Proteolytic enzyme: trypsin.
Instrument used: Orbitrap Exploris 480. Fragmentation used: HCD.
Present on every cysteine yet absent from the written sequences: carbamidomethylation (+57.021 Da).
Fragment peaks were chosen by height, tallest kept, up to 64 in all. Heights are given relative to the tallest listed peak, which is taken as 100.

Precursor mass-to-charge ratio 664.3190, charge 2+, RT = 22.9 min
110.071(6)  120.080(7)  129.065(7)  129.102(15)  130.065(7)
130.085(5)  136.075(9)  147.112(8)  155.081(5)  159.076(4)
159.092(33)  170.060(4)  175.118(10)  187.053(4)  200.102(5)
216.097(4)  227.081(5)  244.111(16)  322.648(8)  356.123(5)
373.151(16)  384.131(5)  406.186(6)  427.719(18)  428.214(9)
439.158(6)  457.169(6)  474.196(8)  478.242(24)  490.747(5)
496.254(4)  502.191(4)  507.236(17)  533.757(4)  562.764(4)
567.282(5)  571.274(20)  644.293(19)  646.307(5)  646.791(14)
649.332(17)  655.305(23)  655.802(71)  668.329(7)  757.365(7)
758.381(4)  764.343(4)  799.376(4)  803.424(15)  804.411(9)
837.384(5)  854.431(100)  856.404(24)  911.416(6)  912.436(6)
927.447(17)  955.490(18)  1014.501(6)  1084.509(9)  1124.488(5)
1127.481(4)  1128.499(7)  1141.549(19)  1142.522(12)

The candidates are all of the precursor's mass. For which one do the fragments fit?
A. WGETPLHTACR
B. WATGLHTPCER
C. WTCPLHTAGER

Option A. Compare the matched b and y ions: 16 for A, 4 for B and 3 for C.

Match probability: 0.90
Annotation: {"y7": 854.431, "p-NH3²⁺": 655.802, "imm W": 159.092, "y8²⁺": 478.242, "p-H2O²⁺": 655.305, "y10²⁺": 571.274, "y5": 644.293, "y10": 1141.549, "y7²⁺": 427.719, "y8": 955.490, "y4": 507.236, "b3": 373.151, "b2": 244.111, "y1": 175.118, "y9": 1084.509, "y5²⁺": 322.648, "b4": 474.196, "y6": 757.365, "y3": 406.186, "imm H": 110.071, "y9-H2O²⁺": 533.757, "y10-NH3²⁺": 562.764}